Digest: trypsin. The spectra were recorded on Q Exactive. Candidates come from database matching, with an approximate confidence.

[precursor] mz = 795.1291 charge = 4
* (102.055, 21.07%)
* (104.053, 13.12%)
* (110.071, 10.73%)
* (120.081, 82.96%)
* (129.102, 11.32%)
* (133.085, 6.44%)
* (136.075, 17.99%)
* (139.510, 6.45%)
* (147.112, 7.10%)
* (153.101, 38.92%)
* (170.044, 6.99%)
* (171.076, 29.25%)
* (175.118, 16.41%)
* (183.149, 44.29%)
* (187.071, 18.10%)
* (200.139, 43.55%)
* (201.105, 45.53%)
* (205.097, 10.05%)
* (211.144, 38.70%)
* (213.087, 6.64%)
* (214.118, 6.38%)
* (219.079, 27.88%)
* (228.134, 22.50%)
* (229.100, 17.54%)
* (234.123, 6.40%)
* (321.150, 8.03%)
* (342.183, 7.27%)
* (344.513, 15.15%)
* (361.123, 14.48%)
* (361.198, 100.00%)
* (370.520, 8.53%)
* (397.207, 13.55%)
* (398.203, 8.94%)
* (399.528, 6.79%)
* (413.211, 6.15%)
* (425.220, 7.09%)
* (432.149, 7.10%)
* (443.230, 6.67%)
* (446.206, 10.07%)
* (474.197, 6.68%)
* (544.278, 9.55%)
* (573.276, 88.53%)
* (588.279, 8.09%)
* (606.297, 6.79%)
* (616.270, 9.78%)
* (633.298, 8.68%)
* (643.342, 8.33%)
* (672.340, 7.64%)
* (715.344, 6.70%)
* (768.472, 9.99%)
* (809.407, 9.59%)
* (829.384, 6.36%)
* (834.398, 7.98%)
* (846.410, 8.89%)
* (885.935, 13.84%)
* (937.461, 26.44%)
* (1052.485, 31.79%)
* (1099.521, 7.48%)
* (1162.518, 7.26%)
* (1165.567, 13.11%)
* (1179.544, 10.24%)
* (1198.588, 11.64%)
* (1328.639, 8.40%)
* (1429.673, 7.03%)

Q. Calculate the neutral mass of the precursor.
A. Multiplying (m/z − 1.00728) by 4 gives a neutral mass of 3176.487 Da.

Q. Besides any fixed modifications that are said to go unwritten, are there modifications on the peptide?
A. Yes - deamidation on N20.

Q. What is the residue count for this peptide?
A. 27 amino acid residues.

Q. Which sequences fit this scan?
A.
1. NLGQGYVNFGEPMPLMTYLN(deam)QHVPDWR	firm

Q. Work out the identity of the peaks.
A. 361.198 is y2 | 573.276 is y4 | 120.081 is immonium F | 201.105 is internal PM-CO | 183.149 is internal PL-CO | 200.139 is a2 | 211.144 is internal PL | 1052.485 is y8 | 937.461 is y7 | 228.134 is b2 | 102.055 is immonium E | 187.071 is internal GE | 136.075 is immonium Y | 229.100 is internal PM | 175.118 is y1 | 885.935 is y14++ | 104.053 is immonium M | 1165.567 is y9 | 110.071 is immonium H | 1179.544 is b11 | 205.097 is internal FG | 616.270 is b6-NH3 | 809.407 is y6 | 846.410 is b8 | 633.298 is b6 | 1328.639 is y10 | 672.340 is y5 | 342.183 is internal MPL | 1162.518 is b11-NH3 | 1429.673 is y11 | 606.297 is internal PLMTY | 715.344 is y11++ | 443.230 is internal PLMT | 213.087 is internal PD | 214.118 is internal VN | 829.384 is b8-NH3 | 413.211 is b4

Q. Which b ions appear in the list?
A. b2, b4, b6, b8 and b11.

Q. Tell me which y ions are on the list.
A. y1, y2, y4, y5, y6, y7, y8, y9, y10, y11 and y14.

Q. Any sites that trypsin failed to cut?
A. None were missed.

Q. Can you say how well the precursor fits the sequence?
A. m/z calculated: 795.1285. Resulting error: +0.8 ppm.